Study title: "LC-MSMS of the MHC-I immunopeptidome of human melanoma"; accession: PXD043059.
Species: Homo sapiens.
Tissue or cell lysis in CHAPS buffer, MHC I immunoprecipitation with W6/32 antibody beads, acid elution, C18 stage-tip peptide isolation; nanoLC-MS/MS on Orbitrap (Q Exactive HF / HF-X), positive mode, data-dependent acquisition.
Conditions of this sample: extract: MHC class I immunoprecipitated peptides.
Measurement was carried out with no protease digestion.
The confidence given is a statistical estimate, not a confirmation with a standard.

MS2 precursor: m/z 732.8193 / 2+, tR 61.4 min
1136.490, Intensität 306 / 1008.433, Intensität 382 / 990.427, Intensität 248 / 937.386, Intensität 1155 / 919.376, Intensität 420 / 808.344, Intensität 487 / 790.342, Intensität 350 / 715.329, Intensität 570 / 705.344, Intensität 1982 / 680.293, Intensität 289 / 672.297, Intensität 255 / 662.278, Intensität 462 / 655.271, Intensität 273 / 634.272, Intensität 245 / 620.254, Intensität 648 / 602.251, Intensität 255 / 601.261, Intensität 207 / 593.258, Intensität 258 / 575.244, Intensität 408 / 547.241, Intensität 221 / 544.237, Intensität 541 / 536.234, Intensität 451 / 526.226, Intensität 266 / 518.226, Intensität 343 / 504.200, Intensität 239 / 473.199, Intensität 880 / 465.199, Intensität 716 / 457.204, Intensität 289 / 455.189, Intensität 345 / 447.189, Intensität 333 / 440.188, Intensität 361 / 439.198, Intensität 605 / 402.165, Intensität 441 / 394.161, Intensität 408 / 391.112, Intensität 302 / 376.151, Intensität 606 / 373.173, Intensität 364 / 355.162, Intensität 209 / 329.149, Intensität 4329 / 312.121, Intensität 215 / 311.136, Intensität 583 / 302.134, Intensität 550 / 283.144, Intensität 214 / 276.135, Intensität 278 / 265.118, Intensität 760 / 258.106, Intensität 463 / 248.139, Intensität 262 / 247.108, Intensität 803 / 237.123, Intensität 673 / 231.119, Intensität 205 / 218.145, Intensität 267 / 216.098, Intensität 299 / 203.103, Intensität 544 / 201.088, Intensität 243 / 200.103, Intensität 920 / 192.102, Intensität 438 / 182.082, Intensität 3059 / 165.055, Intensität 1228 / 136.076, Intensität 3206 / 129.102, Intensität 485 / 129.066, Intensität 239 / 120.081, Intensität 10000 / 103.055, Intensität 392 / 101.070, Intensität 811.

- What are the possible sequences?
  1. YTEAAGSQEAQFY 99%

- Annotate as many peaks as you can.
  120.081 [F immonium], 329.149 [y_2], 136.076 [Y immonium], 182.082 [y_1], 937.386 [b_9], 200.103 [AQ internal], 101.070 [Q immonium], 247.108 [b_2-H2O], 265.118 [b_2], 465.199 [b_4], 237.123 [a_2], 376.151 [b_3-H2O], 439.198 [y_3-H2O], 302.134 [TEA internal], 808.344 [b_8], 662.278 [b_7-H2O], 536.234 [b_5], 402.165 [GSQE internal], 919.376 [b_9-H2O], 394.161 [b_3], 575.244 [b_6-H2O], 1008.433 [b_10], 373.173 [TEAA internal], 440.188 [y_3-NH3], 790.342 [b_8-H2O], 518.226 [b_5-H2O], 447.189 [b_4-H2O], 1136.490 [b_11], 216.098 [SQ internal], 457.204 [y_3], 680.293 [b_7], 276.135 [QF internal], 248.139 [QF-CO internal], 593.258 [b_6], 990.427 [b_10-H2O], 201.088 [EA internal], 129.066 [AG internal]

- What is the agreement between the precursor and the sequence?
  That is an error of +2.4 ppm, since the calculated m/z is 732.8175.

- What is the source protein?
  Xaa-Arg dipeptidase (PM20D2, Q8IYS1), residues 381 to 393.